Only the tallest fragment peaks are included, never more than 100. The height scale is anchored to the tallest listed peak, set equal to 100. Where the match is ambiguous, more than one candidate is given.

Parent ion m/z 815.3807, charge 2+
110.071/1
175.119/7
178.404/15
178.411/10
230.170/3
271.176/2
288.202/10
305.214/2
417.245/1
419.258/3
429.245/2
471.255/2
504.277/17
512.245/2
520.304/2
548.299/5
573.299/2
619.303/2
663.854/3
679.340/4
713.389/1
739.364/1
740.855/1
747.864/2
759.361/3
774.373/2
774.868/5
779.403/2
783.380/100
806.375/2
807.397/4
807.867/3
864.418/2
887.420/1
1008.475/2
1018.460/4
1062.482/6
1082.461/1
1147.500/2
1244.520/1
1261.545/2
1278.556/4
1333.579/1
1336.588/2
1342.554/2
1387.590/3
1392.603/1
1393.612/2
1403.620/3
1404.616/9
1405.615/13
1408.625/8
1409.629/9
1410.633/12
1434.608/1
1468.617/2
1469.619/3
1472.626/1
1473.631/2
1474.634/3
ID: (+304.21)-NEMQGM(+15.99)DSELR (99%)
Mods: a TMTpro tag on the N-terminus and oxidation on M6
Error: +0.6 ppm
Matched intensity: 58%
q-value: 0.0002
Measured neutral mass: 1628.747 Da
Order not shown by the fragments: none
Matched peaks:
y_1 175.119
y_2-NH3 271.176
y_2 288.202
intact tag 305.214
y_3 417.245
b_1 419.258
y_4 504.277
a_2 520.304
b_2 548.299
y_5 619.303
b_3 679.340
y_7-CH4SO 759.361
a_4 779.403
prec-CH4SO²⁺ 783.380
prec-H2O²⁺ 806.375
b_4 807.397
b_5 864.418
y_8-CH4SO 887.420
y_9-CH4SO 1018.460
b_7-CH4SO 1062.482
y_9 1082.461
y_10-CH4SO 1147.500
b_9-CH4SO 1278.556
b_9 1342.554

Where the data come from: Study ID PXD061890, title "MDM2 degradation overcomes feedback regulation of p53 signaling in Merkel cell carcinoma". The sample derives from Homo sapiens. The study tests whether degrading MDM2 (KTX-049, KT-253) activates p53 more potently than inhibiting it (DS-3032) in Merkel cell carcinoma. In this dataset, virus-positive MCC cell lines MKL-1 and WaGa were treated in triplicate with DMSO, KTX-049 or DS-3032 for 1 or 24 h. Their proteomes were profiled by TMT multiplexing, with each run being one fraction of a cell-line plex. Proteolysis was carried out with trypsin. MS/MS on Orbitrap Fusion Lumos, fragmentation by HCD.